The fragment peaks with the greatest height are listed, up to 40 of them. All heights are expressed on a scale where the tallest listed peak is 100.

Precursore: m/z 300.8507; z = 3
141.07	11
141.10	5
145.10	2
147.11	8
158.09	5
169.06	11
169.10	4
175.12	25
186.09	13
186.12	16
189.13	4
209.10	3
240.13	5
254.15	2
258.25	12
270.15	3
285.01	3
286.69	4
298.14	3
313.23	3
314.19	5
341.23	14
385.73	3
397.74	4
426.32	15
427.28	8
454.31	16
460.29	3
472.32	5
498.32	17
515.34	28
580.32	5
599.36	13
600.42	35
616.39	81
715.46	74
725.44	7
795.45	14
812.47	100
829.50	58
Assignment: ANVTAIRR (99%)
PTMs: none | Molecular formula: C37H69N15O11 | Calculated mass: 899.5301 Da | Explained intensity: 70% | Bonds covered: 5 of 7 | Observed mass: 899.530 Da
Ion assignments:
141.07	11 ?
141.10	5 ?
145.10	2 ?
147.11	8 ?
158.09	5 a2
169.06	11 b2-NH3
169.10	4 ?
175.12	25 y1
186.09	13 b2
186.12	16 ?
189.13	4 ?
209.10	3 ?
240.13	5 ?
254.15	2 ?
258.25	12 ?
270.15	3 ?
285.01	3 ?
286.69	4 ?
298.14	3 ?
313.23	3 ?
314.19	5 y2-NH3
341.23	14 internal-AIR
385.73	3 ?
397.74	4 ?
426.32	15 ?
427.28	8 y3-NH3
454.31	16 ?
460.29	3 ?
472.32	5 ?
498.32	17 y4-NH3
515.34	28 y4
580.32	5 ?
599.36	13 y5-NH3
600.42	35 ?
616.39	81 y5
715.46	74 y6
725.44	7 ?
795.45	14 ?
812.47	100 y7-NH3
829.50	58 y7

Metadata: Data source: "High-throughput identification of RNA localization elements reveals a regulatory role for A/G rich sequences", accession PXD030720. The sample is from Mus musculus. The sample: material: RNA pull-down eluate from differentiated neuronal cell lysate; extract: desthiobiotinylated RNA affinity purification. Peptides were produced with trypsin as the protease. Which instrument? Q Exactive HF. Where isotope peaks gave a fragment's charge, it was converted to its singly charged m/z.